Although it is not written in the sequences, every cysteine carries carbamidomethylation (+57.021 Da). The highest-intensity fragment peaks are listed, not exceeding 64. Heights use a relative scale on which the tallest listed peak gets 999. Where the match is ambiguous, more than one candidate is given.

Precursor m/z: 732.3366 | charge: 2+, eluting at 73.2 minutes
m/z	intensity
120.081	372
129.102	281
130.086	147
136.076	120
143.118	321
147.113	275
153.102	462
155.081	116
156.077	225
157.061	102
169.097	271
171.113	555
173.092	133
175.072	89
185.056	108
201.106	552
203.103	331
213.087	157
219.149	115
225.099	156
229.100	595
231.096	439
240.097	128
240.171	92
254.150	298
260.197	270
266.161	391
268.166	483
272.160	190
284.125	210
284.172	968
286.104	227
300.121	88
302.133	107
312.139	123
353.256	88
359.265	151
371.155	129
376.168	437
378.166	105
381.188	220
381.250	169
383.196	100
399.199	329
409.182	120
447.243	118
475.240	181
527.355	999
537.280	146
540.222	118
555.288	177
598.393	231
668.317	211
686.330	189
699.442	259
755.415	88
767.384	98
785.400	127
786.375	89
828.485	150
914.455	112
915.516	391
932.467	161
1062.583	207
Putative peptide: DSTPMFVMGVN[Deamidated]HK (very strong, 99%)
Formula: C63H98N16O20S2
Matched intensity: 31%
Backbone bonds with an ion: 7 of 12
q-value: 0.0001
From protein: Glyceraldehyde-3-phosphate dehydrogenase (gapA, B4EXT7)
Position in protein: 125-137
Protein's organism: Proteus mirabilis
Measured neutral mass: 1462.659 Da
Residues whose order the peaks leave open: D1-M5, G9-V10
Annotation: 120.08 -> F immonium | 129.10 -> y1-18 | 130.09 -> y1-17 | 147.11 -> y1 | 175.07 -> a2 | 185.06 -> b2-18 | 266.16 -> y2-18 | 284.17 -> y2 | 286.10 -> b3-18 | 376.17 -> internal PMF | 381.19 -> y3-18 | 399.20 -> y3 | 409.18 -> internal GVN[Deamidated]H | 475.24 -> internal PMFV | 555.29 -> y5 | 686.33 -> y6 | 785.40 -> y7 | 932.47 -> y8

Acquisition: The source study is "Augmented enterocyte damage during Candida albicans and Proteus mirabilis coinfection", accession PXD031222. Organisms in this study: Candida albicans and Proteus mirabilis HI4320. Sample details: strain: HI4320; medium: KBM cell culture medium; treatment: none (unconditioned medium); time: 5 h. Proteolysis was carried out with trypsin. The instrument used was Q Exactive HF.